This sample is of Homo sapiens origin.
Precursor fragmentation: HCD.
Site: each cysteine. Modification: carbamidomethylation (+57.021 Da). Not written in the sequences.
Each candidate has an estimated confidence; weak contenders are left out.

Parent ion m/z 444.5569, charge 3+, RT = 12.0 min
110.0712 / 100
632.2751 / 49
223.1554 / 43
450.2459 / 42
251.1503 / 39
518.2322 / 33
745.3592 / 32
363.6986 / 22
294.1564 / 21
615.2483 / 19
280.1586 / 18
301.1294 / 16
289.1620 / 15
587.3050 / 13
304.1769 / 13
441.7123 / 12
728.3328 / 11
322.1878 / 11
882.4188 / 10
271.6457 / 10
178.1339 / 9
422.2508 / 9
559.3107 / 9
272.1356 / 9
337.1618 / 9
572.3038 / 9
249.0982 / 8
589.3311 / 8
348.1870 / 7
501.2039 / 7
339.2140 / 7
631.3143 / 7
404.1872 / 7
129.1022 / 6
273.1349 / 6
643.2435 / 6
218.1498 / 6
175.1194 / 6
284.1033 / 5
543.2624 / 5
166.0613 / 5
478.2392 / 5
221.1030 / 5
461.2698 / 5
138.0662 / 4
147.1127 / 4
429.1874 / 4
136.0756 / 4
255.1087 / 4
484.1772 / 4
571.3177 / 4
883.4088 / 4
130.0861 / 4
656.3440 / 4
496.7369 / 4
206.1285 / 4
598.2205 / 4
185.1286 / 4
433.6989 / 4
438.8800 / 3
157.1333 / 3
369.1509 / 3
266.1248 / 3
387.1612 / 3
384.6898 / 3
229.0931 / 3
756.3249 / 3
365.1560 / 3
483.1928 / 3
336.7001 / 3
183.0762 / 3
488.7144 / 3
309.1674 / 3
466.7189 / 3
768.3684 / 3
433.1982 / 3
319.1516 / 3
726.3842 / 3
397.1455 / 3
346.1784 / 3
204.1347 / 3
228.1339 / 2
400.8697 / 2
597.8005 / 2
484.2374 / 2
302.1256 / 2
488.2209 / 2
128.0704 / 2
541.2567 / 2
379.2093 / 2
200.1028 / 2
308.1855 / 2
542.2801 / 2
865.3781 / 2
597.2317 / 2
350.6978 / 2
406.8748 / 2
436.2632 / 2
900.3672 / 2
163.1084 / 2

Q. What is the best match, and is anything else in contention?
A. HLAQHLNNDRN, 99%

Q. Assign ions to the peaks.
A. 110.0712 -> imm. H; 157.1333 -> int(LA-CO); 185.1286 -> int(LA); 200.1028 -> int(AQ); 223.1554 -> a2; 228.1339 -> int(LN); 229.0931 -> int(NN); 251.1503 -> b2; 266.1248 -> int(QH); 272.1356 -> y2-NH3; 289.1620 -> y2; 294.1564 -> b5 2+; 304.1769 -> b3-H2O; 322.1878 -> b3; 337.1618 -> int(AQH); 350.6978 -> b6 2+; 379.2093 -> int(QHL); 387.1612 -> y3-NH3; 404.1872 -> y3; 422.2508 -> a4; 433.1982 -> y7-NH3 2+; 438.8800 -> precursor-NH3 3+; 441.7123 -> y7 2+; 450.2459 -> b4; 496.7369 -> y8-H2O 2+; 501.2039 -> y4-NH3; 518.2322 -> y4; 541.2567 -> y9 2+; 559.3107 -> a5; 587.3050 -> b5; 597.8005 -> y10 2+; 615.2483 -> y5-NH3; 632.2751 -> y5; 728.3328 -> y6-NH3; 745.3592 -> y6; 882.4188 -> y7

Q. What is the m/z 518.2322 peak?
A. The identity of the m/z 518.2322 peak is y4: the last 4 residues (NDRN), charge 1+.

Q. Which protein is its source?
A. Semenogelin-1 (SEMG1, P04279), residues 448 to 458.

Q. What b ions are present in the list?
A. b2, b3, b4, b5 and b6.

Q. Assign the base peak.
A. You are looking at imm. H at m/z 110.0712, which corresponds to the immonium ion of histidine.